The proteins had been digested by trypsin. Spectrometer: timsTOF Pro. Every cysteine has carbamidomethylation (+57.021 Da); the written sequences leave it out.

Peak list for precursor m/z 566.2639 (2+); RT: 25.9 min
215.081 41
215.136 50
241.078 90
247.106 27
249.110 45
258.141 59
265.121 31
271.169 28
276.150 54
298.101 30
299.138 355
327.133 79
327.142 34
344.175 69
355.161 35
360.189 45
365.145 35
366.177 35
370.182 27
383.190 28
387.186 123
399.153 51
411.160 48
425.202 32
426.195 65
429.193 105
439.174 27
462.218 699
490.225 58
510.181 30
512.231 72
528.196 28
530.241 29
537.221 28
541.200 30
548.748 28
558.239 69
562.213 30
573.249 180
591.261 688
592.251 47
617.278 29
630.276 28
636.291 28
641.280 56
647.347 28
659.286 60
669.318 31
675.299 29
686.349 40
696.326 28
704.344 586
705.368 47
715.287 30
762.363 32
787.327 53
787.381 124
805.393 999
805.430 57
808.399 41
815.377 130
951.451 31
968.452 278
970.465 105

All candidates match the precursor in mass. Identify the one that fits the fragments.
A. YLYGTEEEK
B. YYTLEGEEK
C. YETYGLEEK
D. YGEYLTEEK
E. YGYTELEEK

B

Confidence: confident
Matched peaks:
internal-TL	215.136
y(2)-H2O	258.141
a(2)	299.138
b(2)	327.133
y(3)-H2O	387.186
internal-LEGE	429.193
y(4)	462.218
y(5)-H2O	573.249
y(5)	591.261
y(6)	704.344
y(7)-H2O	787.381
y(7)	805.393
y(8)	968.452